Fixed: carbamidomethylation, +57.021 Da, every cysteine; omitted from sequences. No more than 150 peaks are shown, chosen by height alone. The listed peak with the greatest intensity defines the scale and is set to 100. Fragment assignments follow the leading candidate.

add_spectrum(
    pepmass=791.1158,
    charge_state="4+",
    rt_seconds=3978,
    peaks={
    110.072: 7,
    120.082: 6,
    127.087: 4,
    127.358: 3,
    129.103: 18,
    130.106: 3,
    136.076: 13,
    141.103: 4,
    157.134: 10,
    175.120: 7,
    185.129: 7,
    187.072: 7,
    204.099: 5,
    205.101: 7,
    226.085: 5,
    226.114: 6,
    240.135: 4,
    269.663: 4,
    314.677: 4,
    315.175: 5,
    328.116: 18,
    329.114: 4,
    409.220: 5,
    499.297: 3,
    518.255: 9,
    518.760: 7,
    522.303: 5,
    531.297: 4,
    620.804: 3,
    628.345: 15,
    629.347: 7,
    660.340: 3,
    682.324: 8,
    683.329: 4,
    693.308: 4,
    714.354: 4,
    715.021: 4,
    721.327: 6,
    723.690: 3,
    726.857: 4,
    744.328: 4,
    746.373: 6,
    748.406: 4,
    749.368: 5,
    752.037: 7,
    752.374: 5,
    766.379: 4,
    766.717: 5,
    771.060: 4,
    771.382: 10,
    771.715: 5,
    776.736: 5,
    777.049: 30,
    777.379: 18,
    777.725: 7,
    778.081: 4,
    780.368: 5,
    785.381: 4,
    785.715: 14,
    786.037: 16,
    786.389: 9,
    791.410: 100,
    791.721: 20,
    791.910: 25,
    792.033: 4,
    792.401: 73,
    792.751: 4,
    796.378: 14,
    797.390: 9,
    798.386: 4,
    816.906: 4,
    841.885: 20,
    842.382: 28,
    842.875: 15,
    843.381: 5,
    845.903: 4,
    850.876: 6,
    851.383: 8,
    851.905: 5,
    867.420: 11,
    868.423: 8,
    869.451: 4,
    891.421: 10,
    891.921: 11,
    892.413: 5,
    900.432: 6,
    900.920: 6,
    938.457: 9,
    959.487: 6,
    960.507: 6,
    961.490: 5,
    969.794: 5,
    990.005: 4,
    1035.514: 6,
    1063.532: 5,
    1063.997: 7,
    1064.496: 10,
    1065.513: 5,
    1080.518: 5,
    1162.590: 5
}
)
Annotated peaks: 175.120 is y1 | 409.220 is y3 | 522.303 is y4 | 682.324 is y5 | 796.378 is y6 | 867.420 is y7 | 938.457 is y8 | 1035.514 is y9 | 518.255 is y9 2+ | 891.421 is y23 3+ | 693.308 is b11 2+ | 850.876 is b14 2+ | 900.432 is b15 2+ | 841.885 is b14-H2O 2+ | 842.382 is b14-NH3 2+ | 205.101 is a2 | 240.135 is internal PAA | 328.116 is internal PDD | 110.072 is Imm-H | 136.076 is Imm-Y | 518.760 is y9 2+ 13C | 683.329 is y5 13C | 851.383 is b14 2+ 13C | 868.423 is y7 13C
Match: TMEQLTDHHYETLTVPDDPAANCIYAR (90%)
Modified residues: only the fixed ones | Elemental formula: C135H205N37O47S2 | Calculated monoisotopic mass: 3160.4230 Da | Mass error: +3.5 ppm | Intensity explained: 25% | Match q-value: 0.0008 | Precursor neutral mass: 3160.434 Da | Order taken from the database: T1-Q4, L5-E11, T12-T14, P16-D18, Y25-A26

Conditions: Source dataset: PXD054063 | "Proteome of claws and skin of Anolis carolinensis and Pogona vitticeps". Organisms in this study: Anolis carolinensis and Pogona vitticeps. Experimental condition: material: back skin. Enzymatic digestion was performed using trypsin. Setup: Orbitrap Exploris 480, HCD.